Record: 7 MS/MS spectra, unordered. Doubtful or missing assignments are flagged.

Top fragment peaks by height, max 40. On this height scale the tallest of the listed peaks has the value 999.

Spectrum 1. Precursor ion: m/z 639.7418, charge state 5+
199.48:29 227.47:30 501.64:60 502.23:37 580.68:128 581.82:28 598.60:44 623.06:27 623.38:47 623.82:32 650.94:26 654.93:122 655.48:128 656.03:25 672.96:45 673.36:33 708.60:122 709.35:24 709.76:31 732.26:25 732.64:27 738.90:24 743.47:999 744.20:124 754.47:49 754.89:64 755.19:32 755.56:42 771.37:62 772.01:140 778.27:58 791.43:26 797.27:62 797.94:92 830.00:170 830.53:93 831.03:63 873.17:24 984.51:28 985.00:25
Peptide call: no peptide assigned

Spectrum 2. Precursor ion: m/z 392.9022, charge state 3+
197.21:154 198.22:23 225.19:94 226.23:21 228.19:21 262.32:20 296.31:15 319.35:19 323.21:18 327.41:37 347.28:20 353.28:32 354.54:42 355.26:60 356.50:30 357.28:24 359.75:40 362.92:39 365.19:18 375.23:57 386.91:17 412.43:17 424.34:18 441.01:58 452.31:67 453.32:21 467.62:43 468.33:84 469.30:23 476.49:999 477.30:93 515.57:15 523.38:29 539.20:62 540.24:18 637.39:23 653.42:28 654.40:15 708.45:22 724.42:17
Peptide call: no confident match

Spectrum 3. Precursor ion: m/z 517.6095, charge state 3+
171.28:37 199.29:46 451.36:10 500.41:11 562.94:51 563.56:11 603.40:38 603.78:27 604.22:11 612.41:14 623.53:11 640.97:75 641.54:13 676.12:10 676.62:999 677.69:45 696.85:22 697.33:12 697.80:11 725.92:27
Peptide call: VVVAGYSAALNC[Carbamidomethyl]AVR at M+1 (confidence 0.35)
Peak assignments: 171.28 [a2] | 199.29 [b2] | 562.94 [y10++] | 603.40 [b12++] | 676.62 [y13++ or b7] | 725.92 [y14++]

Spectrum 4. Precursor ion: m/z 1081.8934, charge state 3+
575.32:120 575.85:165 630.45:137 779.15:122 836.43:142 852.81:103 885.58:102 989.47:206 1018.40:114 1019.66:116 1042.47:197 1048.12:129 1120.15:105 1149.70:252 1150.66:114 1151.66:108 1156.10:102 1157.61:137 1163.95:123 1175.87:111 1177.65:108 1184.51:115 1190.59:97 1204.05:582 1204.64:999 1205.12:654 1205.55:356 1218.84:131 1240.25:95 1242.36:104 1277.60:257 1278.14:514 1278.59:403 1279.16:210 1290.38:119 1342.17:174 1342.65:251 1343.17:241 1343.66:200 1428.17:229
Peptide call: FELGLEFPN[Deamidated]LPYYIDGDVKLTQSMAIIR (confidence 0.40) or FELGLEFPNLPYYIDGDVKLTQ[Deamidated]SMAIIR (confidence 0.30)
Peak assignments (best match): 836.43 [b7] | 852.81 [y22+++] | 1042.47 [b18++ or y18++] | 1156.10 [y20++] | 1204.64 [y21++] | 1277.60 [b22++] | 1278.59 [y22++] | 1342.65 [y23++] | 1428.17 [y25++]

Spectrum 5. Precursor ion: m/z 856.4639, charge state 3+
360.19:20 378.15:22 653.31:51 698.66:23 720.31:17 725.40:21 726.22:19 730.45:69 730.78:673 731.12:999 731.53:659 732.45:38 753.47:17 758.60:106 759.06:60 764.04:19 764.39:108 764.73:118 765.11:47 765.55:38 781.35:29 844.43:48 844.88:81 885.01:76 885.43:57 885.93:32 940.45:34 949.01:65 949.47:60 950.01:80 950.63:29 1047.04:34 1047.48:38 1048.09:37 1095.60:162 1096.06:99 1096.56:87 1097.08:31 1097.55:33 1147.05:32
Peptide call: EFTPPVQAAYQK[Carboxymethyl]VVAGVANALAHK (confidence 0.30)
Peak assignments: 360.19 [b3-H2O] | 378.15 [b3] | 731.12 [y21+++] | 764.73 [y22+++] | 781.35 [b7-H2O] | 844.88 [b15++] | 885.01 [y17++] | 1047.04 [y20++] | 1095.60 [y21++]

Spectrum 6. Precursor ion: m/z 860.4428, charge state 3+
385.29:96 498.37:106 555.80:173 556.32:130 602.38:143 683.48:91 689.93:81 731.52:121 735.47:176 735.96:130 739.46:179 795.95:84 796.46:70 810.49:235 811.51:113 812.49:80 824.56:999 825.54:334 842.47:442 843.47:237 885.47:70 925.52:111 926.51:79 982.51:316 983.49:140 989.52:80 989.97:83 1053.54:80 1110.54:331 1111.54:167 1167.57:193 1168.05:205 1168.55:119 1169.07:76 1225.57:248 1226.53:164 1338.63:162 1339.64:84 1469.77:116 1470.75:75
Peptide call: IQQWQQSPC[Carbamidomethyl]IAEEHGKKLLER at M+1 (confidence 0.20) or QSATDPRTGIVDISILTTGMSATSR at M+1 (confidence 0.10)
Peak assignments (best match): 556.32 [b4] | 735.47 [b12++] | 1469.77 [b12] | 1470.75 [b12 iso1]

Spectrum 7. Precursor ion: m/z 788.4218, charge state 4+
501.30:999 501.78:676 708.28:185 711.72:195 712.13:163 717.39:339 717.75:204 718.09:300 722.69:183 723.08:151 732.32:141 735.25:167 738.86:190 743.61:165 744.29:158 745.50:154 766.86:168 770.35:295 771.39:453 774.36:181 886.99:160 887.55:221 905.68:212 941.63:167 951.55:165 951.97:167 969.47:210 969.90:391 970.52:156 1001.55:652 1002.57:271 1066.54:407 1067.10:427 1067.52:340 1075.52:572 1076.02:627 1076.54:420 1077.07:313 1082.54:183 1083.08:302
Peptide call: LLGNVLVC[Propionamide]VLAHHFGKEFTPPVQAAYQK (confidence 0.30)
Peak assignments: 501.30 [y9++] | 708.28 [y6] | 717.39 [b19+++] | 886.99 [b16++] | 951.97 [b17++] | 1001.55 [y9] | 1002.57 [y9 iso1] | 1075.52 [b19++]

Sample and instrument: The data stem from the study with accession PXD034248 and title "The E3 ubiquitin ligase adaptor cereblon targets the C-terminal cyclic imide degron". The biological source of the sample is Homo sapiens. The study asks whether C-terminal cyclic imides, formed by cyclization of glutamine or asparagine, act as degrons recognized by the thalidomide-binding domain of cereblon (CRBN). Proteomics covered immunoprecipitated proteins (TMT-labelled), a recombinant protein analysed by full scan, and ubiquitylation site identification. For digestion, trypsin was used. The fragments were produced by CID. MS2 resolution: low (0.5 m/z tolerance).